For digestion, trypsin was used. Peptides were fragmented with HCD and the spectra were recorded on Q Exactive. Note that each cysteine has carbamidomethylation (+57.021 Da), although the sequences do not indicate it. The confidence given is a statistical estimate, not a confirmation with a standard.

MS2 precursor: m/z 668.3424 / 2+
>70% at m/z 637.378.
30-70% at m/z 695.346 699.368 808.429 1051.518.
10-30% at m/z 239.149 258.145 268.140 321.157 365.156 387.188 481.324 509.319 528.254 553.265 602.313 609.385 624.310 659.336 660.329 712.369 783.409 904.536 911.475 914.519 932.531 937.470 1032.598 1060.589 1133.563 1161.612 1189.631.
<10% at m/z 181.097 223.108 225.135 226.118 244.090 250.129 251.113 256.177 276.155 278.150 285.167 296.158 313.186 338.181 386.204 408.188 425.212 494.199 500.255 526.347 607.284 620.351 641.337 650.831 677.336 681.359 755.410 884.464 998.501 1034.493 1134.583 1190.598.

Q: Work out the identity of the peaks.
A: 244.090 (NE internal) | 268.140 (b2-NH3) | 285.167 (b2) | 321.157 (y2-NH3) | 338.181 (y2) | 408.188 (y3-NH3) | 425.212 (y3) | 500.255 (a4) | 528.254 (b4) | 553.265 (y4) | 607.284 (y5-NH3) | 624.310 (y5) | 641.337 (b5) | 659.336 (parent-H2O²⁺) | 677.336 (y6-H2O) | 695.346 (y6) | 712.369 (b6) | 755.410 (a7) | 783.409 (b7) | 808.429 (y7) | 911.475 (b8) | 937.470 (y8) | 998.501 (b9) | 1034.493 (y9-NH3) | 1051.518 (y9) | 1190.598 (y10-NH3)

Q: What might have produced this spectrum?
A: QRNELAAQSYR
ID confidence: 99%
Likely also present: VRGPVQPPTQEK, 2+, precursor 668.37. Ions: 256.177 (b2) | 276.155 (y2) | 509.319 (b5) | 602.313 (y5) | 637.378 (b6) | 699.368 (y6) | 932.531 (b9) | 1060.589 (b10) | 1189.631 (b11)